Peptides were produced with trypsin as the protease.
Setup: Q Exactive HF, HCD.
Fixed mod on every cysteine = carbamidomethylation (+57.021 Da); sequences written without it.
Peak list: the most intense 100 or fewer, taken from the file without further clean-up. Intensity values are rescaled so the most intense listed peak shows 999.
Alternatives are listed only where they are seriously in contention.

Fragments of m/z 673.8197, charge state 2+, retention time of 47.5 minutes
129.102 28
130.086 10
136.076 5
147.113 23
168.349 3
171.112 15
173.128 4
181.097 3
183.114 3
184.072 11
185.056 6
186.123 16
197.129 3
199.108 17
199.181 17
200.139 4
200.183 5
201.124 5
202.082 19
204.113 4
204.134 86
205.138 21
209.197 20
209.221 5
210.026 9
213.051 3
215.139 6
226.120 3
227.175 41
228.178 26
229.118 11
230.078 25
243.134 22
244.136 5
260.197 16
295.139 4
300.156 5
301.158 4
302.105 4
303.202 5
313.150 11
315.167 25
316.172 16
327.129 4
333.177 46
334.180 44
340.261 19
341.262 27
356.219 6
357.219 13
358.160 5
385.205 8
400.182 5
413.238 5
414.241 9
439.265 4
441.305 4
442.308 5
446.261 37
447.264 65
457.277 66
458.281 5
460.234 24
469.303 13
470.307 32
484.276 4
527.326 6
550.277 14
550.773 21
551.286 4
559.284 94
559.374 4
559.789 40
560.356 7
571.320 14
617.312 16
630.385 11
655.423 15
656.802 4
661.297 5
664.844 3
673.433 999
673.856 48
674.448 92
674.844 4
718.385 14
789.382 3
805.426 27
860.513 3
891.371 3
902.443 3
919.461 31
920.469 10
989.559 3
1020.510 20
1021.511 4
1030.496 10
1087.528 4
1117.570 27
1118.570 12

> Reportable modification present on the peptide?
None.

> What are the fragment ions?
147.11 y1; 204.13 y2; 303.20 y3; 457.28 y5; 571.32 y6; 718.39 y7; 805.43 y8; 919.46 y9; 460.23 y9++; 1020.51 y10; 1117.57 y11; 559.28 y11++; 230.08 b2; 327.13 b3; 129.10 y1-H2O; 130.09 y1-NH3; 186.12 y2-H2O; 902.44 y9-NH3; 550.28 y11-H2O++; 550.77 y11-NH3++; 213.05 b2-NH3; 202.08 a2; 171.11 int. PT-CO; 181.10 int. PT-H2O; 199.11 int. PT; 295.14 int. PTN-H2O; 313.15 int. PTN; 400.18 int. PTNS; 661.30 int. PTNSFN; 205.14 y2 M+1; 458.28 y5 M+1; 559.79 y11++ M+1; 920.47 y9 M+1; 1021.51 y10 M+1; 1118.57 y11 M+1

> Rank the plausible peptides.
NDPTNSFNPGVGK [99%]